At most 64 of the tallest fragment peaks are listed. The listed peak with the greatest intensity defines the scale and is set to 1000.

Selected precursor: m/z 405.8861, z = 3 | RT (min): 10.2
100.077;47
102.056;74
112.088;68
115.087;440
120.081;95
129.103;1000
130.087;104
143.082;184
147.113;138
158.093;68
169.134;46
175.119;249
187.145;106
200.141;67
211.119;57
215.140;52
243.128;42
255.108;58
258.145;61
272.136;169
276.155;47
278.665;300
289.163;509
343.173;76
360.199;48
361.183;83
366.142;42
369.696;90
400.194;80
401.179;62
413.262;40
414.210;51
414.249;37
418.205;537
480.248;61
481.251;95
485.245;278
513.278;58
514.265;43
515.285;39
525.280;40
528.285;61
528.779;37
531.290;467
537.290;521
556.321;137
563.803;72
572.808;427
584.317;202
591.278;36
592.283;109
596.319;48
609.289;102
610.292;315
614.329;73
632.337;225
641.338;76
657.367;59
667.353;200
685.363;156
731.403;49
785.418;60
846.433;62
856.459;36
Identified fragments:
- 175.119: y1 +R
- 289.163: y2 +N
- 418.205: y3 +E
- 531.290: y4 +L
- 632.337: y5 +T
- 731.403: y6 +V
- 846.433: y7 +D
- 537.290: y9++ +AR
- 572.808: y10++ +A
- 143.082: b2 +AA
- 485.245: b5 +ARD
- 243.128: b5++
- 584.317: b6 +V
- 685.363: b7 +T
- 158.093: y1-NH3
- 272.136: y2-NH3
- 400.194: y3-H2O
- 401.179: y3-NH3
- 513.278: y4-H2O
- 514.265: y4-NH3
- 614.329: y5-H2O
- 528.285: y9-H2O++
- 528.779: y9-NH3++
- 563.803: y10-H2O++
- 667.353: b7-H2O
- 115.087: a2
- 556.321: a6
- 657.367: a7
- 187.145: int(TL-CO)
- 215.140: int(TL)
- 343.173: int(ARD)
- 414.210: int(AARD)
- 102.056: imm. E
- 112.088: imm. R-NH3
Peptide: AAARDVTLENR
Estimated confidence: 0.99
Calculated mass: 1214.6367 Da
Share of listed intensity explained: 64%
Cleavages seen: 9 of 10
Species: Homo sapiens
Precursor neutral mass: 1214.636 Da

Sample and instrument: Derived from Homo sapiens. Experimental condition: material: ejaculated spermatozoa. Digestion was done with trypsin. Acquired with HCD fragmentation.